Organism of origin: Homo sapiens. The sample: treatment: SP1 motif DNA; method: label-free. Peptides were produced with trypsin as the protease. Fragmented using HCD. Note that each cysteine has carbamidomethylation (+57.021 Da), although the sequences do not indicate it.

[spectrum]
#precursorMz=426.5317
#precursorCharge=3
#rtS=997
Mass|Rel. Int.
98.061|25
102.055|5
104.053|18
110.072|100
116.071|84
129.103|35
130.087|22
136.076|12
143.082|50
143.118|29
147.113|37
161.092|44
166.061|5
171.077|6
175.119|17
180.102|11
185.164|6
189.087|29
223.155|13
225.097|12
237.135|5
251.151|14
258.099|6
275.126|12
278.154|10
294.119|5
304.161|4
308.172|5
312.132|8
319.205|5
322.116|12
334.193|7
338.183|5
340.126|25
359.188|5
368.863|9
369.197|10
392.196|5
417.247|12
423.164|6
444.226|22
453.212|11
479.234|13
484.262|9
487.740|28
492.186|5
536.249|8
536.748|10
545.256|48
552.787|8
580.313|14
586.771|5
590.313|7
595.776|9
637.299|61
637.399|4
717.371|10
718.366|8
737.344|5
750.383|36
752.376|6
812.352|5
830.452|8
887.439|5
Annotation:
y1: 147.113
y2: 278.154
y3: 392.196
y4: 479.234
y6: 637.299
y7: 750.383
y8: 887.439
y8(2+): 444.226
y9(2+): 487.740
y10(2+): 545.256
y11(2+): 595.776
b2: 189.087
y1-H2O: 129.103
y1-NH3: 130.087
y10-H2O(2+): 536.249
y10-NH3(2+): 536.748
y11-H2O(2+): 586.771
b2-H2O: 171.077
a2: 161.092
int(HL-CO): 223.155
int(SH): 225.097
int(HL): 251.151
int(HLG): 308.172
int(N[Deamidated]SH-H2O): 322.116
int(SHL): 338.183
int(N[Deamidated]SH): 340.126
int(N[Deamidated]SHL): 453.212
Imm-M: 104.053
Imm-H: 110.072
Putative peptide: STN[Deamidated]SHLGTSNMK - very strong, 99%
Modifications: deamidation on N3
Precursor error: +1.2 ppm
Explained intensity: 60%
Taxon: Homo sapiens
Neutral mass: 1276.573 Da
Order taken from the database: G7-T8